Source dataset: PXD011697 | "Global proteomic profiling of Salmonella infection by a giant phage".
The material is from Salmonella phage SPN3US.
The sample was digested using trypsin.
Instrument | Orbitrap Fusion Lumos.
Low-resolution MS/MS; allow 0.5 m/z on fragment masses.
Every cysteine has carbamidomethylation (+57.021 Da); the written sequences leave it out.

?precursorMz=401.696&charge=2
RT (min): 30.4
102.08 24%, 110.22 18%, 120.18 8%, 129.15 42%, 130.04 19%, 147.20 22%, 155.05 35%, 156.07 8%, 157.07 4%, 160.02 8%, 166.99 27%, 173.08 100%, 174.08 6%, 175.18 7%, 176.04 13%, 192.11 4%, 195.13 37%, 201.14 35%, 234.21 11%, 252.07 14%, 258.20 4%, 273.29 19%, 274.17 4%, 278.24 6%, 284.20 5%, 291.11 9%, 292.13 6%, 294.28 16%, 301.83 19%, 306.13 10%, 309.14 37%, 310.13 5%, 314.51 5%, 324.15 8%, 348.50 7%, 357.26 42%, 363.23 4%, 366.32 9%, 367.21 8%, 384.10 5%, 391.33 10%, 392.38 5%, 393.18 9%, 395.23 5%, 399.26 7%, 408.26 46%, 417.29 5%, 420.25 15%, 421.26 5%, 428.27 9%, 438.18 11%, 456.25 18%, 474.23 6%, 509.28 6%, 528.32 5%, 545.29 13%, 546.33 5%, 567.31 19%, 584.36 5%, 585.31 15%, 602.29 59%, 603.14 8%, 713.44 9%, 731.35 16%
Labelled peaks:
| m/z | ion |
|---|---|
| 173.08 | a2 |
| 602.29 | y5 |
| 408.26 | y3 |
| 129.15 | y1-H2O |
| 201.14 | b2 |
| 147.20 | y1 |
| 301.83 | y5²⁺ |
| 273.29 | y4²⁺ |
| 110.22 | immonium H |
| 731.35 | y6 |
| 294.28 | y2 |
| 585.31 | y5-NH3 |
| 545.29 | y4 |
| 366.32 | y6²⁺ |
| 603.14 | y5+i |
| 120.18 | immonium F |
| 509.28 | b5 |
| 546.33 | y4+i |
| 584.36 | y5-H2O |
| 395.23 | b4 |
| 528.32 | y4-NH3 |
| 258.20 | b3 |
Assignment: AEGHNFK
P(correct): 99%
Molecular formula: C35H51N11O11; Share of listed intensity explained: 48%; Cleavages seen: 6 of 6